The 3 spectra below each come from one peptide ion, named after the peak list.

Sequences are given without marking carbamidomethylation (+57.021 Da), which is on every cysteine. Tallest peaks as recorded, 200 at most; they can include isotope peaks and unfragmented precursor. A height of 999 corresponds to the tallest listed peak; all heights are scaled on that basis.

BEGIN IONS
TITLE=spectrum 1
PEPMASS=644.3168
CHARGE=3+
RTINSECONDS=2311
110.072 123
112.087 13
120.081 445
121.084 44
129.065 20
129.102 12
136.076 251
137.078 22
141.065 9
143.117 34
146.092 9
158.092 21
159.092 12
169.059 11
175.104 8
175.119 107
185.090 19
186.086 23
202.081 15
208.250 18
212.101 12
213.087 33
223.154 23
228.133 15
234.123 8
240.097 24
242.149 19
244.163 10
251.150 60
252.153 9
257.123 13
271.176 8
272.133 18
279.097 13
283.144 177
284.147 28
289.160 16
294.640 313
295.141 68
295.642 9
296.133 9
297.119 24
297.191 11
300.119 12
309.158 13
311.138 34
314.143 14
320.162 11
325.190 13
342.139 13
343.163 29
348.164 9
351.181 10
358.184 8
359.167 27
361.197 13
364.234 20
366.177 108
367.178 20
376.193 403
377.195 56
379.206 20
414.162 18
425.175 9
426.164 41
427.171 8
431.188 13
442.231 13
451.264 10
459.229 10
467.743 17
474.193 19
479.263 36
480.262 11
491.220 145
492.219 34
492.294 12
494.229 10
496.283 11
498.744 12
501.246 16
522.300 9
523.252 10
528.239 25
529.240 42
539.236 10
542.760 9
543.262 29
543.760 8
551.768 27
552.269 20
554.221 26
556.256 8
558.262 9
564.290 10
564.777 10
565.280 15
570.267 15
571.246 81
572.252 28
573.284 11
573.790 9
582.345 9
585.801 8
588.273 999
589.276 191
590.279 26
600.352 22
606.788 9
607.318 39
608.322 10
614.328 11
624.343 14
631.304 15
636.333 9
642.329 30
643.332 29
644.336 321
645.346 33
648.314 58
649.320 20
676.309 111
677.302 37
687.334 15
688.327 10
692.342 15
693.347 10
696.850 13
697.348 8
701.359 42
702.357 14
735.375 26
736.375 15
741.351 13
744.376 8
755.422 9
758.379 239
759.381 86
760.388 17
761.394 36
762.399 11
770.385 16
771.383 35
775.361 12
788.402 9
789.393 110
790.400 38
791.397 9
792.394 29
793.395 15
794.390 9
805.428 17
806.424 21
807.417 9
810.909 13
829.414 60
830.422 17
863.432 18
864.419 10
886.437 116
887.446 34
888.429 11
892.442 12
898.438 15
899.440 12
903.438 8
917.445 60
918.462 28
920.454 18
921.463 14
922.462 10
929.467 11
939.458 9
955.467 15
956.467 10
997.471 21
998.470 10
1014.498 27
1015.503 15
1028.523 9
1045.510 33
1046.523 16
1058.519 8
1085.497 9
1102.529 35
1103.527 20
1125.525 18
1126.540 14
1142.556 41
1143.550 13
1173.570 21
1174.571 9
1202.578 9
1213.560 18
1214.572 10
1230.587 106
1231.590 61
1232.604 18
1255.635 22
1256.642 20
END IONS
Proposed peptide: FYDLHIQQGAGLPDSNR, probability 99%
Calculated mass: 1929.9333 Da
Precursor mass error: -2.5 ppm
Explained intensity: 78%
Bond coverage: 16 of 16
Order not fixed by the main ion series: none
Fragment annotation: 175.12 [y1], 289.16 [y2], 376.19 [y3], 491.22 [y4], 588.27 [y5], 294.64 [y5²⁺], 701.36 [y6], 351.18 [y6²⁺], 758.38 [y7], 829.41 [y8], 886.44 [y9], 1014.50 [y10], 1142.56 [y11], 1255.64 [y12], 696.85 [y13²⁺], 810.91 [y15²⁺], 892.44 [y16²⁺], 311.14 [b2], 426.16 [b3], 676.31 [b5], 789.39 [b6], 917.45 [b7], 459.23 [b7²⁺], 1045.51 [b8], 523.25 [b8²⁺], 1102.53 [b9], 551.77 [b9²⁺], 1173.57 [b10], 1230.59 [b11], 158.09 [y1-NH3], 272.13 [y2-NH3], 358.18 [y3-H2O], 359.17 [y3-NH3], 474.19 [y4-NH3], 570.27 [y5-H2O], 571.25 [y5-NH3], 741.35 [y7-NH3], 997.47 [y10-NH3], 498.74 [y10-H2O²⁺], 1125.53 [y11-NH3], 771.38 [b6-H2O], 1085.50 [b9-NH3], 542.76 [b9-H2O²⁺], 1213.56 [b11-NH3], 606.79 [b11-H2O²⁺], 283.14 [a2], 648.31 [a5], 761.39 [a6], 129.07 [internal-GA], 185.09 [internal-PD-CO], 186.09 [internal-QG], 202.08 [internal-SN], 213.09 [internal-PD], 223.15 [internal-LH-CO], 242.15 [internal-IQ], 251.15 [internal-LH], 257.12 [internal-QQ], 279.10 [internal-YD], 300.12 [internal-PDS], 314.14 [internal-QQG], 364.23 [internal-LHI], 366.18 [internal-DLH], 379.21 [internal-HIQ], 414.16 [internal-PDSN], 479.26 [internal-DLHI], 492.29 [internal-LHIQ], 529.24 [internal-YDLH], 110.07 [imm(H)], 112.09 [imm(R-NH3)], 120.08 [imm(F)], 136.08 [imm(Y)], 121.08 [imm(F)+i], 137.08 [imm(Y)+i], 252.15 [internal-LH+i], 284.15 [a2+i], 295.14 [y5²⁺+i], 295.64 [y5²⁺+2i], 367.18 [internal-DLH+i], 377.20 [y3+i], 427.17 [b3+i], 480.26 [internal-DLHI+i], 492.22 [y4+i], 552.27 [b9²⁺+i], 572.25 [y5-NH3+i], 589.28 [y5+i], 590.28 [y5+2i], 649.32 [a5+i], 697.35 [y13²⁺+i], 702.36 [y6+i], 759.38 [y7+i], 760.39 [y7+2i], 762.40 [a6+i], 790.40 [b6+i], 791.40 [b6+2i], 830.42 [y8+i], 887.45 [y9+i], 998.47 [y10-NH3+i], 1015.50 [y10+i], 1103.53 [b9+i], 1143.55 [y11+i], 1174.57 [b10+i], 1214.57 [b11-NH3+i], 1231.59 [b11+i], 1256.64 [y12+i]

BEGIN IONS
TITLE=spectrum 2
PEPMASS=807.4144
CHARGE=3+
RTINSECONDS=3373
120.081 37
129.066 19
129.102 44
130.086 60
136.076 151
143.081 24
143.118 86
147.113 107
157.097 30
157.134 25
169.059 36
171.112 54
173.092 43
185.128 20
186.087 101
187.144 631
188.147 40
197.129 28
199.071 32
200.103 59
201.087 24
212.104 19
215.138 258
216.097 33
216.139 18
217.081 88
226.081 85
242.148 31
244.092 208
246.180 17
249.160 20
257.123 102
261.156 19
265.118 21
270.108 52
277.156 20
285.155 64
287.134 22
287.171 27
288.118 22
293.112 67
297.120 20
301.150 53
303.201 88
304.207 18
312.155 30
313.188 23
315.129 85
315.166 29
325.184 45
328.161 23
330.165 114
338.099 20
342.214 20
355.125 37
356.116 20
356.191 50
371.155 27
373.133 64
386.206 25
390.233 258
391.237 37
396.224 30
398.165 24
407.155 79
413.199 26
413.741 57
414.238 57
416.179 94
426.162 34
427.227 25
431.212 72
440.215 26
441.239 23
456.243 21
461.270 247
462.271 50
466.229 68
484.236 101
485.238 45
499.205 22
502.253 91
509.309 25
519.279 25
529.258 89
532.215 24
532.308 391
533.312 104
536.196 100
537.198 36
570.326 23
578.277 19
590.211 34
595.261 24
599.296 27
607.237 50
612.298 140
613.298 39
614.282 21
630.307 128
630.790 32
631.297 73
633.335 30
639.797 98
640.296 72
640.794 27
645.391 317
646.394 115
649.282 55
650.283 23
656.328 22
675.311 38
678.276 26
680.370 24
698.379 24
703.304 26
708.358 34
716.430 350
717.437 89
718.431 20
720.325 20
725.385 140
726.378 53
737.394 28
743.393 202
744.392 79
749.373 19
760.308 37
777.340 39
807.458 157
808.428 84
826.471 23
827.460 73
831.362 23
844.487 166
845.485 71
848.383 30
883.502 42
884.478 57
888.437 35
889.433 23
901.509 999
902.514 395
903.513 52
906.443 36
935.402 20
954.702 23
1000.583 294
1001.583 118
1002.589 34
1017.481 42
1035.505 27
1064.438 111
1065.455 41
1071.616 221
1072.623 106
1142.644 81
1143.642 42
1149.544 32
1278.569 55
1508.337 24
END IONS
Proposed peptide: TIDTAQIYENEAAVGQAIAASGVK, probability 99%
Calculated mass: 2419.2231 Da
Precursor mass error: -0.7 ppm
Explained intensity: 81%
Bond coverage: 22 of 23
Order not fixed by the main ion series: T1-I2
Fragment annotation: 147.11 [y1], 246.18 [y2], 303.20 [y3], 390.23 [y4], 461.27 [y5], 532.31 [y6], 645.39 [y7], 716.43 [y8], 844.49 [y9], 901.51 [y10], 1000.58 [y11], 1071.62 [y12], 1142.64 [y13], 215.14 [b2], 330.17 [b3], 431.21 [b4], 502.25 [b5], 630.31 [b6], 743.39 [b7], 906.44 [b8], 1035.51 [b9], 1149.54 [b10], 1278.57 [b11], 129.10 [y1-H2O], 130.09 [y1-NH3], 826.47 [y9-H2O], 827.46 [y9-NH3], 413.74 [y9-H2O²⁺], 883.50 [y10-H2O], 884.48 [y10-NH3], 749.37 [y16-NH3²⁺], 197.13 [b2-H2O], 312.16 [b3-H2O], 413.20 [b4-H2O], 484.24 [b5-H2O], 612.30 [b6-H2O], 725.39 [b7-H2O], 888.44 [b8-H2O], 1017.48 [b9-H2O], 187.14 [a2], 143.08 [internal-AA], 143.12 [internal-AV-CO], 157.10 [internal-VG], 157.13 [internal-AI-CO], 171.11 [internal-AV], 173.09 [internal-TA], 185.13 [internal-AI], 186.09 [internal-GQ], 199.07 [internal-DT-H2O], 200.10 [internal-AQ], 201.09 [internal-EA], 216.10 [internal-ASG], 217.08 [internal-DT], 226.08 [internal-EN-H2O], 242.15 [internal-QI], 244.09 [internal-EN], 249.16 [internal-IY-CO], 257.12 [internal-GQA], 265.12 [internal-YE-CO], 270.11 [internal-DTA-H2O], 277.16 [internal-IY], 285.16 [internal-VGQ], 287.13 [internal-AASG], 288.12 [internal-DTA], 293.11 [internal-YE], 297.12 [internal-NEA-H2O], 301.15 [internal-TAQ], 313.19 [internal-AQI], 315.13 [internal-NEA], 315.17 [internal-ASGV], 355.13 [internal-ENE-H2O], 356.19 [internal-AVGQ], 373.13 [internal-ENE], 407.16 [internal-YEN], 416.18 [internal-DTAQ], 536.20 [internal-YENE], 136.08 [imm(Y)], 188.15 [a2+i], 216.14 [b2+i], 304.21 [y3+i], 391.24 [y4+i], 462.27 [y5+i], 485.24 [b5-H2O+i], 533.31 [y6+i], 537.20 [internal-YENE+i], 613.30 [b6-H2O+i], 646.39 [y7+i], 717.44 [y8+i], 744.39 [b7+i], 845.49 [y9+i], 889.43 [b8-H2O+i], 902.51 [y10+i], 903.51 [y10+2i], 1001.58 [y11+i], 1002.59 [y11+2i], 1072.62 [y12+i], 1143.64 [y13+i]

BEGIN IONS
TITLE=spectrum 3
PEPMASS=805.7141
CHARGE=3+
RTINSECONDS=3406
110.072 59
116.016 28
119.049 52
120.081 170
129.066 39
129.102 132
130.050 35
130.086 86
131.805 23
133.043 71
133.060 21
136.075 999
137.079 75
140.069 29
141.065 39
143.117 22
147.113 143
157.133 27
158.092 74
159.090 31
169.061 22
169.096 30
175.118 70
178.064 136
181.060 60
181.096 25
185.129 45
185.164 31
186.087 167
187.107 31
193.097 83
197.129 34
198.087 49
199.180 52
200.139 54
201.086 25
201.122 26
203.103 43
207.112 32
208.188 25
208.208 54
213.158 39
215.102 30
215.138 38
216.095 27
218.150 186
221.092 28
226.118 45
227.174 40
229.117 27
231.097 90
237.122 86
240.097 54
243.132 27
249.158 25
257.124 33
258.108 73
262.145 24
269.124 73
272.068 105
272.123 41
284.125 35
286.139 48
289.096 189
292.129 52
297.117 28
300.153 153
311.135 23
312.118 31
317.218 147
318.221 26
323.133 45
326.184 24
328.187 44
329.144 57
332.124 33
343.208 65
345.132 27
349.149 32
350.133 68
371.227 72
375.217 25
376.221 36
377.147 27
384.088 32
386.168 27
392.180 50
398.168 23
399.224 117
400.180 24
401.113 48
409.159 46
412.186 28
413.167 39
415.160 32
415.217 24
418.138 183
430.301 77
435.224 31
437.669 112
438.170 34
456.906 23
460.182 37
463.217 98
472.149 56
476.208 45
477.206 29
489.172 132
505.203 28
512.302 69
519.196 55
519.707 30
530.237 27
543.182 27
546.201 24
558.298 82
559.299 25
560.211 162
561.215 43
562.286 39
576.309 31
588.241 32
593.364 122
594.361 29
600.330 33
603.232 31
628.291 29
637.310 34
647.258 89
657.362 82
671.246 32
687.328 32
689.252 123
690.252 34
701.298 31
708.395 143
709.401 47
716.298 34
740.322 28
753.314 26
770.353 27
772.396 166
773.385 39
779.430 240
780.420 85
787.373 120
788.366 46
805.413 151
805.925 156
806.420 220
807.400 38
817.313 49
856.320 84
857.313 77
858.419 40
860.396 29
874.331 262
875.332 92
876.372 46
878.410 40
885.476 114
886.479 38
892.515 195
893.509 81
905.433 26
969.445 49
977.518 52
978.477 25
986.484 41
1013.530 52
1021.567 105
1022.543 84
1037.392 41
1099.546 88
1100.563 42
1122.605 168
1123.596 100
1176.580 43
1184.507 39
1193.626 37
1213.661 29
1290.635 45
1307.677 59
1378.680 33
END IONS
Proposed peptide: CQEAAEQGYANATELADYLVAK, probability 99%
Calculated mass: 2414.1060 Da
Precursor mass error: +6.0 ppm
Explained intensity: 53%
Bond coverage: 20 of 21
Order not fixed by the main ion series: C1-Q2
Fragment annotation: 147.11 [y1], 218.15 [y2], 317.22 [y3], 430.30 [y4], 593.36 [y5], 708.40 [y6], 779.43 [y7], 892.52 [y8], 1021.57 [y9], 1122.61 [y10], 1193.63 [y11], 1307.68 [y12], 289.10 [b2], 418.14 [b3], 489.17 [b4], 560.21 [b5], 689.25 [b6], 817.31 [b7], 874.33 [b8], 1037.39 [b9], 129.10 [y1-H2O], 130.09 [y1-NH3], 200.14 [y2-H2O], 201.12 [y2-NH3], 1290.64 [y12-NH3], 272.07 [b2-NH3], 401.11 [b3-NH3], 472.15 [b4-NH3], 543.18 [b5-NH3], 671.25 [b6-H2O], 856.32 [b8-H2O], 857.31 [b8-NH3], 133.04 [a1], 157.13 [internal-LA-CO], 158.09 [internal-QG-CO], 185.13 [internal-LA], 185.16 [internal-LV-CO], 186.09 [internal-QG], 193.10 [internal-GY-CO], 201.09 [internal-EA], 203.10 [internal-TE-CO], 213.16 [internal-LV], 215.14 [internal-EL-CO], 221.09 [internal-GY], 231.10 [internal-TE], 240.10 [internal-QE-H2O], 243.13 [internal-EL], 257.12 [internal-ANA], 258.11 [internal-QE], 272.12 [internal-EAA], 292.13 [internal-GYA], 300.15 [internal-LAD], 311.14 [internal-QEA-H2O], 329.14 [internal-QEA], 349.15 [internal-QGY], 350.13 [internal-ADY], 376.22 [internal-YLV], 386.17 [internal-AEQG], 392.18 [internal-DYL], 400.18 [internal-QEAA], 415.22 [internal-ATEL], 463.22 [internal-LADY], 136.08 [imm(Y)], 137.08 [imm(Y)+i], 318.22 [y3+i], 561.22 [b5+i], 690.25 [b6+i], 709.40 [y6+i], 875.33 [b8+i]

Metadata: Enzyme: trypsin. The instrument in this experiment was Q Exactive; ions were fragmented by HCD.